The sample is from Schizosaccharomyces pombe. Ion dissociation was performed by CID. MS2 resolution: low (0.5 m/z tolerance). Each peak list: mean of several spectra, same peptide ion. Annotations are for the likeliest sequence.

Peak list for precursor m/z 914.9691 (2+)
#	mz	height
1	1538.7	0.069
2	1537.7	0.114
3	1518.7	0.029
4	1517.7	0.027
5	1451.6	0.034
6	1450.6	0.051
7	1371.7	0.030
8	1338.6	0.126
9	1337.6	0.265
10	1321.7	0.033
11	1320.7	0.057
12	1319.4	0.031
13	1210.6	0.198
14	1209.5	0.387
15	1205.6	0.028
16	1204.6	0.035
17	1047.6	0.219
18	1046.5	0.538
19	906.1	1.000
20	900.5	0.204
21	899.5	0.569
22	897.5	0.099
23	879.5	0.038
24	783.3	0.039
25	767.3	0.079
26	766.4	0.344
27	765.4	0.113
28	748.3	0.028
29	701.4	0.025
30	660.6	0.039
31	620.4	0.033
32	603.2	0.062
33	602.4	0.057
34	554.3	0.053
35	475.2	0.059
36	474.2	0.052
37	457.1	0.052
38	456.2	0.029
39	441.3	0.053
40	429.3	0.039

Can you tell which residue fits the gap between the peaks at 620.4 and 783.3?
Difference 162.9, in line with tyrosine (Y) (residue mass 163.1).

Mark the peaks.
b4-18 at 474.2; b4-17 at 475.2; y4 at 554.3; b5-17 at 603.2; b5 at 620.4; y5 at 701.4; b6-18 at 765.4; b6-17 at 766.4; b6-17 13C at 767.3; b6 at 783.3; y7 at 899.5; y7 13C at 900.5; p-18^2 at 906.1; y8 at 1046.5; y8 13C at 1047.6; y9 at 1209.5; y9 13C at 1210.6; y10-17 at 1320.7; y10-17 13C at 1321.7; y10 at 1337.6; y10 13C at 1338.6; b11-17 at 1371.7; y11 at 1450.6; y11 13C at 1451.6; b12-18 at 1517.7; b12-17 at 1518.7; y12 at 1537.7; y12 13C at 1538.7

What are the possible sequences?
QYSIQYFPTFLFFK (very high, 99%)

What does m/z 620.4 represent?
m/z 620.4, ion b5, the first 5 residues (QYSIQ), charge 1+.

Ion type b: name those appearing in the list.
b5 and b6.